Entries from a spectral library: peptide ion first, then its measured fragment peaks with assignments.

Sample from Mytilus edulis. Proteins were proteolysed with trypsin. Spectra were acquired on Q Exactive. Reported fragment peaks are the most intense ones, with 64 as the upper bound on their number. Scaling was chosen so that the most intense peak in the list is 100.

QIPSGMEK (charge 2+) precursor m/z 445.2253
70.0654: 43 = imm P
72.0810: 9
74.0603: 6
83.0606: 6
84.0445: 15 = imm E-H2O
84.0807: 16 = imm K-NH3
86.0965: 25 = imm L/I
101.0706: 10 = a1
102.0548: 4 = imm E
104.0528: 8 = imm M
120.0805: 2
129.0654: 32
129.0742: 2
129.1016: 17 = y1-H2O
130.0855: 12 = y1-NH3
136.0752: 14
141.0653: 5
147.1120: 17 = y1
157.0964: 6 = internal PS-CO
169.1328: 16
181.0966: 2
185.0907: 7 = internal PS
189.0691: 2 = internal GM
192.1019: 2
196.1436: 72
197.1277: 69
214.1540: 100 = a2
224.1025: 6 = internal PSG-H2O
224.1382: 21 = b2-H2O
225.1213: 2 = b2-NH3
234.1443: 5
237.1221: 25
240.1337: 4
242.1118: 17 = internal PSG
242.1484: 8 = b2
258.1431: 12 = y2-H2O
261.0895: 3 = internal ME
276.1009: 2 = internal SGM
276.1544: 9 = y2
292.1284: 6
297.1545: 14
318.1091: 2 = internal GME
324.6533: 31 = y6++
333.2130: 2
345.1574: 12
353.1425: 2
359.0282: 5
373.1513: 10 = internal PSGM
405.1410: 2 = internal SGME
407.1926: 6 = y3
426.1957: 3
436.2179: 5 = parent-H2O++
464.2155: 18 = y4
465.2249: 5
474.2008: 6
502.1949: 16 = internal PSGME
520.2070: 9
543.2192: 2
551.2468: 43 = y5
561.2324: 2
612.2779: 2
624.3292: 8
630.2872: 7 = y6-H2O
648.2985: 98 = y6
Certainty: near certain, 99%

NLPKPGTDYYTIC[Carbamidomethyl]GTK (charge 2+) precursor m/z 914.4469
129.1016: 44 = y1-H2O
129.1095: 4
138.0548: 8
138.2246: 5
147.1123: 9 = y1
165.3317: 4
175.1182: 9
200.1385: 15 = a2
206.9336: 5
211.1436: 5 = internal LP
226.1536: 75 = internal PK
228.1330: 7 = b2
239.4534: 7
244.1593: 7
305.1866: 6 = y3
306.1850: 5
311.1691: 6
325.1857: 9 = b3
451.2245: 6
465.2113: 14 = y4
523.3837: 7
667.0699: 8
679.3275: 10
688.3081: 27 = y12++
719.9229: 32
720.4374: 10
780.3192: 14
800.8857: 12 = y14++
808.3542: 8
842.4078: 12 = y7
843.3895: 8
844.4189: 8
855.8348: 8
880.7421: 10
896.4437: 9
925.9303: 8
1278.5468: 10 = y11
1375.6178: 100 = y12
1600.7914: 14 = y14
Certainty: near certain, 99%